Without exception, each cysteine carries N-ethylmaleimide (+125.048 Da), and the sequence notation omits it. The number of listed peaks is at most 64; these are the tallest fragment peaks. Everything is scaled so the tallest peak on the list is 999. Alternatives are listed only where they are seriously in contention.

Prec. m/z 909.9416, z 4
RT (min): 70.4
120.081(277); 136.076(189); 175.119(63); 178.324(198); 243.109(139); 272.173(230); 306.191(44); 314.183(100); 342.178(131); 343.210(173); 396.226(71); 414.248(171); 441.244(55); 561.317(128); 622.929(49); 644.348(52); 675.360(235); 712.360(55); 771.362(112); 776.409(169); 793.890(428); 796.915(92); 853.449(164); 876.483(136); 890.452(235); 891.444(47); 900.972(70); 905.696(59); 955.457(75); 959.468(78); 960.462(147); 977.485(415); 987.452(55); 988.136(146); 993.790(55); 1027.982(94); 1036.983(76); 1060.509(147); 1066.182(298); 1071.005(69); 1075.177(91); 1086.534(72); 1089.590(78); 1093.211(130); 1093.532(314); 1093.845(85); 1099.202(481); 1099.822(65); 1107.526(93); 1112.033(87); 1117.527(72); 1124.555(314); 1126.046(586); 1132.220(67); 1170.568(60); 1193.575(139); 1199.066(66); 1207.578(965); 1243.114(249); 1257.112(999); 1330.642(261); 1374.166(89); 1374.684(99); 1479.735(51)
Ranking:
1. GANVVSNWAERPTEEREEPVYVFSNTNFAAPR (99%)
Calculated mass: 3635.7393 Da | Bond coverage: 16 of 31 | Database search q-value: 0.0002 | Neutral mass: 3635.737 Da | Order not fixed by the main ion series: G1-N3, S6-E18, P19-V20
Fragment matches:
120.081	imm F
136.076	imm Y
175.119	y1
243.109	b3
272.173	y2
314.183	a4
342.178	b4
343.210	y3
414.248	y4
441.244	b5
561.317	y5
675.360	y6
776.409	y7
890.452	y8
905.696	precursor-NH3(4+)
959.468	y9-H2O
960.462	y9-NH3
977.485	y9
988.136	b26(3+)
1027.982	b18(2+)
1066.182	y27(3+)
1075.177	b28(3+)
1099.202	y28(3+)
1107.526	y10-NH3
1117.527	b20-NH3(2+)
1124.555	y10
1126.046	b20(2+)
1132.220	y29(3+)
1199.066	b21-NH3(2+)
1207.578	b21(2+)
1257.112	b22(2+)
1330.642	b23(2+)
1374.166	b24(2+)

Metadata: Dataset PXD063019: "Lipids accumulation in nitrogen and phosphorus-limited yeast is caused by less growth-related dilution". Species in the dataset: Yarrowia lipolytica and Rhodotorula toruloides. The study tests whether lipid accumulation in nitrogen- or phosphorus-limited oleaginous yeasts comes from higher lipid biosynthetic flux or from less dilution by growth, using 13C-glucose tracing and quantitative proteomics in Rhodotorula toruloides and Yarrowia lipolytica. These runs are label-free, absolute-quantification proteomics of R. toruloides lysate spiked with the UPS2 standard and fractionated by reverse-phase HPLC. Sample conditions: strain: IFO0880; material: cells; method: label-free data-dependent acquisition, Orbitrap Fusion Lumos. The digest was prepared with trypsin. These are HCD spectra.